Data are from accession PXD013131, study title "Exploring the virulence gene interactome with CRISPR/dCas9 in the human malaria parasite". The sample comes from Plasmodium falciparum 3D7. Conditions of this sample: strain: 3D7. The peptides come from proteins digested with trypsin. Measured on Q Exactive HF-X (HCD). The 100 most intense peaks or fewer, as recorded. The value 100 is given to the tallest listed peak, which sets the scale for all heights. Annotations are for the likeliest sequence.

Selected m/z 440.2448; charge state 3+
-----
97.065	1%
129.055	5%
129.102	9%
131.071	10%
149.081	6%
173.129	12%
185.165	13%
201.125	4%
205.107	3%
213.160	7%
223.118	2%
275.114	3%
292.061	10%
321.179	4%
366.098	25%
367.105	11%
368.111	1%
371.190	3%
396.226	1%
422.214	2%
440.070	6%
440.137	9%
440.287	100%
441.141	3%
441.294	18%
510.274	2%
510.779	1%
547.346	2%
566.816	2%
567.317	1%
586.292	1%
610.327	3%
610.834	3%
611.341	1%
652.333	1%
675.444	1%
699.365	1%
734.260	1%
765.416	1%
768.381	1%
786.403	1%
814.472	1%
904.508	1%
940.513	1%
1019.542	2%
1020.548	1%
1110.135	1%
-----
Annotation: 321.18 = y3 | 547.35 = y5 | 675.44 = y6 | 904.51 = y8 | 1019.54 = y9 | 510.27 = y9^2 | 566.82 = y10^2 | 610.33 = y11^2 | 129.10 = y1-18 | 510.78 = y9^2 13C | 567.32 = y10^2 13C | 610.83 = y11^2 13C | 611.34 = y11^2 13C2 | 1020.55 = y9 13C
Candidate: VSLDNDKILSSK [probable]
Theoretical neutral mass: 1317.7140 Da
Error: -1.1 ppm
Intensity explained: 11%
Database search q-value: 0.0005
Stretches of unproven order: N5-D6, S10-K12